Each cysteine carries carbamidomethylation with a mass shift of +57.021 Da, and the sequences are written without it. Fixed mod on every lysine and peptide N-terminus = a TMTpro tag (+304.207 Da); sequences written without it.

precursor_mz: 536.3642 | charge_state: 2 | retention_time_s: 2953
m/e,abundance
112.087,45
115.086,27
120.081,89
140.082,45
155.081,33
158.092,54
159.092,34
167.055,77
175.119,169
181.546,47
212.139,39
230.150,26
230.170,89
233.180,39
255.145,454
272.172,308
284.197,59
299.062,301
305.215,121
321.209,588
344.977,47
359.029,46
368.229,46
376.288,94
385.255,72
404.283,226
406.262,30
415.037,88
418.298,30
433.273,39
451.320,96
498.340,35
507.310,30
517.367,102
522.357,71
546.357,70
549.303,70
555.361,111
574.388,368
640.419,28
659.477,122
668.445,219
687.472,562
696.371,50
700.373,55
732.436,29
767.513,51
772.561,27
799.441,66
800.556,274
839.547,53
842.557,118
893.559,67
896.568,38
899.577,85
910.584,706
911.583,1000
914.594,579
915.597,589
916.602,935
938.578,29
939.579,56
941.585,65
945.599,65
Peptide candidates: {"VAVILPR": "98%"}
Modified residues: only the fixed ones | Monoisotopic mass: 1070.7137 Da | Explained intensity: 32% | Backbone bonds with an ion: 5 of 6 | From protein: Acyl-coenzyme A synthetase ACSM4, mitochondrial (Acsm4, Q80W40) | Precursor neutral mass: 1070.714 Da | Stretches of unproven order: A2-V3
Peaks accounted for:
687.472 b4
255.145 y2-NH3
574.388 b3
272.172 y2
800.556 b5
404.283 b1
668.445 y6
175.119 y1
659.477 a4
305.215 cleaved tag
376.288 a1
385.255 y3
284.197 int. AVI
158.092 y1-NH3
368.229 y3-NH3
112.087 imm. R-NH3
498.340 y4
772.561 a5

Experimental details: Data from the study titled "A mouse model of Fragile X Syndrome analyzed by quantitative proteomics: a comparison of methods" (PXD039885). Sample origin: Mus musculus. Sample conditions: material: cerebellum; tmt mix: wild type and Fmr1 knockout. Digestion was done with trypsin. Acquired on Orbitrap Eclipse with HCD.